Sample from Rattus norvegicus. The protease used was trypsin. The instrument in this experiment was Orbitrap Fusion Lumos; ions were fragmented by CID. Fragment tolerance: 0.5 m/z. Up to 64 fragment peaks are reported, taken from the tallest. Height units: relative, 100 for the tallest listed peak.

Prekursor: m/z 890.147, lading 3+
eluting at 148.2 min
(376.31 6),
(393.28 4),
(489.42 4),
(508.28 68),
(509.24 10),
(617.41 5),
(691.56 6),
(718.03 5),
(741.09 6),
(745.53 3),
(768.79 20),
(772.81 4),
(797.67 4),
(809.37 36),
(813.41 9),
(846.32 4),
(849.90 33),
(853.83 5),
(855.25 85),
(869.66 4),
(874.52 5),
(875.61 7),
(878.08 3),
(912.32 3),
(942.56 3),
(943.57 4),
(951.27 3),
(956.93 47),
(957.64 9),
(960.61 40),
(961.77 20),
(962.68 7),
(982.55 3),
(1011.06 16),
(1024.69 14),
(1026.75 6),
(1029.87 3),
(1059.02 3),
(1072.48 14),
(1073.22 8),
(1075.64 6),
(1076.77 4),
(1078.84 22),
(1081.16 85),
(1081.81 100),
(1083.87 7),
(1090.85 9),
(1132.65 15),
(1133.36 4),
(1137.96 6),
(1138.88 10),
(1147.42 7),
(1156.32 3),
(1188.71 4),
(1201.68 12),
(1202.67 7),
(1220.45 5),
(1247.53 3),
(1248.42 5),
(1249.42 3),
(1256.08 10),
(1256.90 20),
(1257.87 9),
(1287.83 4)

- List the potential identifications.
    (+229.16)-YDPYTQRVEVLDNTQQLK(+229.16)	0.99

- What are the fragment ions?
  y1 = 376.31, y2 = 489.42, y3 = 617.41, y4 = 745.53, y6 = 960.61, y7 = 1075.64, y8 = 1188.71, y9 = 1287.83, y14^2 = 951.27, y16^2 = 1081.16, y17^2 = 1138.88, b1 = 393.28, b2 = 508.28, b9^2 = 691.56, b10^2 = 741.09, b11^2 = 797.67, b12^2 = 855.25, b15^2 = 1026.75, b16^2 = 1090.85, y6-NH3 = 943.57, y16-H2O^2 or y16-NH3^2 = 1072.48, b2+i = 509.24, y6+i = 961.77, y7+i = 1076.77

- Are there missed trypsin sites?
  1; cleavage was missed after R7.